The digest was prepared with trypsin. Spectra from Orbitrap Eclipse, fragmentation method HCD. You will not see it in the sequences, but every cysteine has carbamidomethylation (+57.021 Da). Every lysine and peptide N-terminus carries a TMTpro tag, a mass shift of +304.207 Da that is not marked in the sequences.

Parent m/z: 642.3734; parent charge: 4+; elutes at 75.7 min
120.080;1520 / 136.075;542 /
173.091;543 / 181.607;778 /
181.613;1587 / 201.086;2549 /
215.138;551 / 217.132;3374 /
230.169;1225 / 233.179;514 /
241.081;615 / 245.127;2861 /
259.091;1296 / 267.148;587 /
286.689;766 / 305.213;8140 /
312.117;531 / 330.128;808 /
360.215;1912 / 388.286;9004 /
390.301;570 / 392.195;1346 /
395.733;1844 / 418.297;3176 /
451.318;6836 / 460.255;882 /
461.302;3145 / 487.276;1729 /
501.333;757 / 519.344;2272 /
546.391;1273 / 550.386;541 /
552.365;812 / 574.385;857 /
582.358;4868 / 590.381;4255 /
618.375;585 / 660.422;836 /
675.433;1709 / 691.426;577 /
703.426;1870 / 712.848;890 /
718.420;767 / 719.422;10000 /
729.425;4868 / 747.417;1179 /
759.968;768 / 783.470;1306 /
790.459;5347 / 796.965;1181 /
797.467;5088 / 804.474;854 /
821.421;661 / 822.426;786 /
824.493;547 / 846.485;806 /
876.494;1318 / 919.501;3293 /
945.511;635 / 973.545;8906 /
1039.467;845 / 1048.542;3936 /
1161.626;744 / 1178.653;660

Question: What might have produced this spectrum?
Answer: LTAEAEELKPFFMK
Posterior probability: 99%

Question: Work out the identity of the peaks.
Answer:
120.080,imm(F)
173.091,int TA
201.086,int AE
217.132,int PF-CO
241.081,int EE-H2O
245.127,int PF
259.091,int EE
305.213,tag ion
312.117,int EAE-H2O
330.128,int EAE
390.301,a1
392.195,int PFF
418.297,b1
451.318,y1
487.276,y5++
501.333,b2-H2O
519.344,b2
546.391,int LK
582.358,y2
590.381,b3
675.433,int ELK
691.426,a4
703.426,y6++
719.422,b4
729.425,y3
759.968,y7++
790.459,b5
797.467,b9++
804.474,int EELK
824.493,y8++
876.494,y4
919.501,b6
973.545,y5
1048.542,b7
1161.626,b8

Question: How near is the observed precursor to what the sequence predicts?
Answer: The mass error is -2.1 ppm, as the calculated m/z is 642.3747.

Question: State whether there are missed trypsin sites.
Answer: None present.